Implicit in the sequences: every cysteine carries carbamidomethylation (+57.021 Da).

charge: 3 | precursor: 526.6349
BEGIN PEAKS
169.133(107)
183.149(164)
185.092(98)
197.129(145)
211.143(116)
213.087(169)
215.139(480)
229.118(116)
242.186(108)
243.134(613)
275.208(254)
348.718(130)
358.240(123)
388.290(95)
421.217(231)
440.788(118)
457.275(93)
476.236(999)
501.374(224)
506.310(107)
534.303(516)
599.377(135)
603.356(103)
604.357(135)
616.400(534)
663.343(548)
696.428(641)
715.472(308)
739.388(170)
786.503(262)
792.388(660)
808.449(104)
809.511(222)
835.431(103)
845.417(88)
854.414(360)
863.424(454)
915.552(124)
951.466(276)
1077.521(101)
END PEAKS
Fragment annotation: [(275.208, "y2"), (388.290, "y3"), (501.374, "y4"), (616.400, "y5"), (715.472, "y6"), (358.240, "y6²⁺"), (786.503, "y7"), (915.552, "y8"), (421.217, "b3"), (534.303, "b4"), (663.343, "b5"), (792.388, "b6"), (863.424, "b7"), (1077.521, "b9"), (599.377, "y5-NH3"), (845.417, "b7-H2O"), (506.310, "a4"), (835.431, "a7"), (197.129, "TL-H2O internal"), (215.139, "TL internal"), (229.118, "DL internal"), (242.186, "LK internal"), (243.134, "LE internal")]
Best candidate: RYTLEEAVDLLKK
Match probability: 0.99
Not ruled out: none close
Chemical formula: C71H120N18O22
Calculated mass: 1576.8825 Da
Mass error: +0.3 ppm
Intensity explained: 61%
Backbone bonds with an ion: 9 of 12
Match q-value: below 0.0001
From protein: Large ribosomal subunit protein uL1 (rplA, O67759)
Residues: 20-32
Taxon: Aquifex aeolicus
Neutral mass: 1576.883 Da

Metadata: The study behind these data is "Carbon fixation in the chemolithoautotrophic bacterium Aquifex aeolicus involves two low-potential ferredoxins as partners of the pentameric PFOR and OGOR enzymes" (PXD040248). The sample was taken from Aquifex aeolicus. The sample: strain: VF5; material: cells; medium: SME mineral medium with thiosulfate under H2/CO2; time: late exponential phase; extract: total protein extract (5% SDS), S-Trap digestion. Proteins were proteolysed with trypsin. The instrument in this experiment was Q Exactive; ions were fragmented by HCD.